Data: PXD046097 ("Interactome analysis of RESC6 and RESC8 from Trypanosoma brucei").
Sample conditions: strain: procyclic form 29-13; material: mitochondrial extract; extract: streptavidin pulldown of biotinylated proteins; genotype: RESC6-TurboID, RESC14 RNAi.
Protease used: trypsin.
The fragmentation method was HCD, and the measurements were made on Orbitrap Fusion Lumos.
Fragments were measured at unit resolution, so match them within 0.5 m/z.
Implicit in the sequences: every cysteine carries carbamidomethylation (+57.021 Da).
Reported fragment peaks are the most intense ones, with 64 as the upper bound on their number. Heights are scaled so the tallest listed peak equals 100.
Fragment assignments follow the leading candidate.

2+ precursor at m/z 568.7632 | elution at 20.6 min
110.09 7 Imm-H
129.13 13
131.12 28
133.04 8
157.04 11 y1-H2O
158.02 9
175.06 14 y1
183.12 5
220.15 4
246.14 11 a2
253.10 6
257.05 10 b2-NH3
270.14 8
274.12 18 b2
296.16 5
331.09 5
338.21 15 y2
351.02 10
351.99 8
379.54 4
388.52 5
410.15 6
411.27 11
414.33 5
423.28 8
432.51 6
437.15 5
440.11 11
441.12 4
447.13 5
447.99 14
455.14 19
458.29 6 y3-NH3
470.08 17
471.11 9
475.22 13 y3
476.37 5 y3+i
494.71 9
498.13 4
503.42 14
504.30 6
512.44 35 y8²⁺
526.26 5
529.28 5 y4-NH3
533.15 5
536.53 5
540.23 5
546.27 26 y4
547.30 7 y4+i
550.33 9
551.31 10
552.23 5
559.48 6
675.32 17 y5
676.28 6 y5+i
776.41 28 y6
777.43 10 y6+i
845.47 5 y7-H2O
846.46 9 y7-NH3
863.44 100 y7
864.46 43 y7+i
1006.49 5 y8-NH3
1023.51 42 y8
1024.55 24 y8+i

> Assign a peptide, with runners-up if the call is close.
ICSTEAHYR (confidence 0.99)

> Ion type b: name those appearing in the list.
b2.

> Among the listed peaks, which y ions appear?
y1, y2, y3, y4, y5, y6, y7 and y8.

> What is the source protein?
Methyltransferase (Tb11.02.2710, Q385R2), residues 613 to 621.

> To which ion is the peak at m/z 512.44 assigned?
The peak at m/z 512.44 comes from y8²⁺, that is, the last 8 residues (CSTEAHYR), charge 2+.